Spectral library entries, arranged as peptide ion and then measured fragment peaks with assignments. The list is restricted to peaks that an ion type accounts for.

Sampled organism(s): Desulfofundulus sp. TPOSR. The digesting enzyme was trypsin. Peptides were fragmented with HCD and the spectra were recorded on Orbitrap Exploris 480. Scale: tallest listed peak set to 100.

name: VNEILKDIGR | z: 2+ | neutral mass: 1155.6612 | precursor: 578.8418
102.056(7) Imm-E
158.093(6) y1-NH3
175.120(8) y1
186.124(6) a2
197.093(8) b2-NH3
201.124(13) int. DI-CO
214.119(38) b2
215.141(4) int. EI-CO
229.120(10) int. DI
232.141(8) y2
243.136(4) int. EI
244.094(19) int. NE
326.136(8) b3-NH3
343.163(68) b3
345.226(42) y3
351.221(4) y6 2+
357.177(10) int. NEI
407.763(10) y7 2+
428.253(5) a4
456.247(17) b4
460.253(32) y4
470.262(4) int. NEIL
472.285(25) y8 2+
520.792(11) y9-NH3 2+
529.307(63) y9 2+
569.832(5) parent-H2O 2+
570.329(13) parent-NH3 2+
588.349(51) y5
701.434(100) y6
812.456(13) b7
814.520(47) y7
925.546(4) b8
943.562(42) y8
1057.603(13) y9
$$$$
Confidence: 99%

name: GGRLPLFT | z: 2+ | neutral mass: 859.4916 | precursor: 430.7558
102.056(7) y1-H2O
120.066(41) y1
120.081(89) Imm-F
183.150(4) int. LP-CO
211.145(3) int. LP
241.149(17) b5 2+
249.125(17) y2-H2O
254.126(1) b3-NH3
267.135(18) y2
271.152(7) b3
297.692(6) b6 2+
356.241(2) a4
362.210(1) y3-H2O
367.207(1) b4-NH3
371.228(2) b7 2+
384.238(11) b4
421.750(15) parent-H2O 2+
464.264(2) b5-NH3
481.294(4) b5
566.380(43) a6
577.349(1) b6-NH3
594.375(100) b6
713.449(27) a7
741.445(34) b7
$$$$
Confidence: 98%